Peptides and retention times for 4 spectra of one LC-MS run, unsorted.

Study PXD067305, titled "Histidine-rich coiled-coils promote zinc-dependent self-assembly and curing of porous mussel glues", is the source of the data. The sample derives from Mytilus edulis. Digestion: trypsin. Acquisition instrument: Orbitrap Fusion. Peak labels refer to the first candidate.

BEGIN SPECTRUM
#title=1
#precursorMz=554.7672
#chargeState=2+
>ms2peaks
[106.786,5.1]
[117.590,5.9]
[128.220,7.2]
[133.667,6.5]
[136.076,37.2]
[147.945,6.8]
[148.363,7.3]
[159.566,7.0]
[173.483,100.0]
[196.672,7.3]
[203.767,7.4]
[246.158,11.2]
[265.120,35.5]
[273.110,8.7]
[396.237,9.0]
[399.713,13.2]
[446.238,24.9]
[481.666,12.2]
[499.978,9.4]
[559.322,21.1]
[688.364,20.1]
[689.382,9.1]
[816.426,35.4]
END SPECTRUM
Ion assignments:
  246.158 y2
  446.238 y4
  559.322 y5
  688.364 y6
  816.426 y7
  399.713 y7-H2O^2
  265.120 a2
  136.076 imm. Y
Candidates: {"YEQELAEAR": "confident"}
tR = 30.1 min

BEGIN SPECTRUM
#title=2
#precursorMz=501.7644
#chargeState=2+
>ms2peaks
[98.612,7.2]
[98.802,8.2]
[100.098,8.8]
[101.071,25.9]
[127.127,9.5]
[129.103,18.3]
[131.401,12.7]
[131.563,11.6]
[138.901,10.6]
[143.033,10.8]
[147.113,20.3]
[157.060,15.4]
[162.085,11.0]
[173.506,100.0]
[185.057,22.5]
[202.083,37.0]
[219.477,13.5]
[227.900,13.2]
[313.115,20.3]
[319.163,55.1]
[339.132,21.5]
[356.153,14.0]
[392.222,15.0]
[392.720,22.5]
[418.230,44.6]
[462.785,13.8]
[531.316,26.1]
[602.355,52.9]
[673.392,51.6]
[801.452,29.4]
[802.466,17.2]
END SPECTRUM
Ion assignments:
  147.113 y1
  319.163 y3
  418.230 y4
  531.316 y5
  602.355 y6
  673.392 y7
  801.452 y8
  202.083 b2
  129.103 y1-H2O
  392.720 y8-NH3^2
  185.057 b2-NH3
  313.115 b3-NH3
  101.071 imm. Q
Candidates: {"SNQAALVGN(+0.98)K": "confident"}
tR = 25.7 min

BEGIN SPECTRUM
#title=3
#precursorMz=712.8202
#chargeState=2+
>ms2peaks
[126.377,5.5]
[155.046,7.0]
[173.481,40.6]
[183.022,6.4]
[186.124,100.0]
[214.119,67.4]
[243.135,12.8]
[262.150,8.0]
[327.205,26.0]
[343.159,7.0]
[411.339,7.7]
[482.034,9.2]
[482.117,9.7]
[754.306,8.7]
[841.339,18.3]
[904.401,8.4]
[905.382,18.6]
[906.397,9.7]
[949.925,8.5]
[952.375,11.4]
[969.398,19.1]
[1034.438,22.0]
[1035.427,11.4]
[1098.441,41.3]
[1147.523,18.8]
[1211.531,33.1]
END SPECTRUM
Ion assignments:
  262.150 y2
  754.306 y6
  841.339 y7
  969.398 y8
  1098.441 y9
  1211.531 y10
  214.119 b2
  327.205 b3
  952.375 y8-NH3
  1034.438 y9-CH4SO
  1147.523 y10-CH4SO
  186.124 a2
  243.135 internal-IE
Candidates: {"NVIEQSM(+15.99)N(+0.98)TQ(+0.98)SR": "fairly confident"}
tR = 28.4 min

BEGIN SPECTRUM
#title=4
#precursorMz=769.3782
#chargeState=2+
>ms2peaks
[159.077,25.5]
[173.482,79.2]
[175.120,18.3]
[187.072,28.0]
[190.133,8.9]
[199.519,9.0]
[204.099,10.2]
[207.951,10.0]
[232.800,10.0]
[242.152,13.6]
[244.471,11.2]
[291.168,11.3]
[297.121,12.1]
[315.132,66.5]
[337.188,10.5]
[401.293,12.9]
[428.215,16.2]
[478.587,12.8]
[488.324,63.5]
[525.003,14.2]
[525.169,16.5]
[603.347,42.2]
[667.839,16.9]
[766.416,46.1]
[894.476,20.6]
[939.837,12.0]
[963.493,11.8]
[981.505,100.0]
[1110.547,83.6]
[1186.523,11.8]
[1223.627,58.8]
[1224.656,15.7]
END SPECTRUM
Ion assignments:
  175.120 y1
  401.293 y3
  488.324 y4
  603.347 y5
  766.416 y6
  894.476 y7
  981.505 y8
  1110.547 y9
  1223.627 y10
  187.072 b2
  315.132 b3
  428.215 b4
  963.493 y8-H2O
  667.839 y11-NH3^2
  297.121 b3-H2O
  159.077 a2
  242.152 internal-QL
Candidates: {"N(+0.98)AQLESQYN(+0.98)SLLR": "confident"}
tR = 52.4 min